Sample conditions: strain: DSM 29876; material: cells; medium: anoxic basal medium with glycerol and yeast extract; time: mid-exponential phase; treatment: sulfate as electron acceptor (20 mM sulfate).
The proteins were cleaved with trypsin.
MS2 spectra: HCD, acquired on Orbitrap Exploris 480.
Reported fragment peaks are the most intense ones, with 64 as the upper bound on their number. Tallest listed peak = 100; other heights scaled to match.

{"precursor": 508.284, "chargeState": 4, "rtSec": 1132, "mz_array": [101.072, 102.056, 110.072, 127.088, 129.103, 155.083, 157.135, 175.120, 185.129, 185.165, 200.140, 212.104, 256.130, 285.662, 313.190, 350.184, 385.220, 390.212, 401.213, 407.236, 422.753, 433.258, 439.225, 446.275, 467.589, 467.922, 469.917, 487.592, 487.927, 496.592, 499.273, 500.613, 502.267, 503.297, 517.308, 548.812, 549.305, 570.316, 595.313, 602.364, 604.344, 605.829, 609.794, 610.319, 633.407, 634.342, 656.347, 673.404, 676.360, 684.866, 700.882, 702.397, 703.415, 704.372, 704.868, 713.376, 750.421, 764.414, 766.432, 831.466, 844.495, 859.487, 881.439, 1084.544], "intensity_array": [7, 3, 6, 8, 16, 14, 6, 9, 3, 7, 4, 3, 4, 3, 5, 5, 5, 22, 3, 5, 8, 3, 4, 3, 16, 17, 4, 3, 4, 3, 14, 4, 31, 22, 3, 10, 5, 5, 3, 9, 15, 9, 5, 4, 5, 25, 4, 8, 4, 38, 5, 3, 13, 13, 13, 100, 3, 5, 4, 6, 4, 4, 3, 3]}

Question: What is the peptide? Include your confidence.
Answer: RYLHEGGYKGGPIVIGSAR
Assignment confidence: 99%
Competing matches: n/a

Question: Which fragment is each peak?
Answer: 102.056 (immonium E), 110.072 (immonium H), 175.120 (y_1), 285.662 (b_4 2+), 350.184 (b_5 2+), 390.212 (y_4), 433.258 (b_3), 439.225 (b_12 3+), 503.297 (y_5), 570.316 (b_4), 602.364 (y_6), 764.414 (b_14 2+)
Likely interfering peptide: ALQVSAALSR/2 at m/z 508.30, with 185.129 (b_2), 313.190 (b_3), 446.275 (y_4), 517.308 (y_5), 604.344 (y_6), 703.415 (y_7)